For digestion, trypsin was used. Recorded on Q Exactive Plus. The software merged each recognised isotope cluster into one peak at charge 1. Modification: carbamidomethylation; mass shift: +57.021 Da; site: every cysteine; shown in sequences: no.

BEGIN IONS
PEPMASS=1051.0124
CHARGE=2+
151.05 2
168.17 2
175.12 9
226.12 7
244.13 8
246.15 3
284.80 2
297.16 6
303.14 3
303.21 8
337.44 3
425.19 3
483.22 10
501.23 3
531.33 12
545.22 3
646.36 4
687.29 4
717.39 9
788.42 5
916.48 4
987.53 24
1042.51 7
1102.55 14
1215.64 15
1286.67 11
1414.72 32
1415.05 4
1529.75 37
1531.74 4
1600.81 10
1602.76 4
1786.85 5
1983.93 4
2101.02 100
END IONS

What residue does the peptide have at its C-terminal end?
Arginine (R).

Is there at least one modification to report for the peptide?
Yes. Modification entry: deamidation on N8.

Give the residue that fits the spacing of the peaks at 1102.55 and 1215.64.
The gap comes to 113.09. The residue that fits is leucine or isoleucine (L/I), residue mass 113.08.

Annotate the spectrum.
175.12 -> y1 +R, 303.21 -> y2 +K, 531.33 -> y4 +VE, 646.36 -> y5 +D, 717.39 -> y6 +A, 788.42 -> y7 +A, 916.48 -> y8 +Q, 987.53 -> y9 +A, 1102.55 -> y10 +D, 1215.64 -> y11 +L, 1286.67 -> y12 +A, 1414.72 -> y14 +GA, 1529.75 -> y15 +N(+0.98), 1600.81 -> y16 +A, 1786.85 -> y18 +GE, 244.13 -> b3 +AAT, 501.23 -> b6 +AGE, 687.29 -> b8 +AN(+0.98), 226.12 -> b3-H2O, 297.16 -> b4-H2O, 483.22 -> b6-H2O, 1042.51 -> precursor-NH3²⁺, 2101.02 -> precursor

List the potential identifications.
AATAGEAN(+0.98)GAALDAQAADVEKR (prob. 0.99)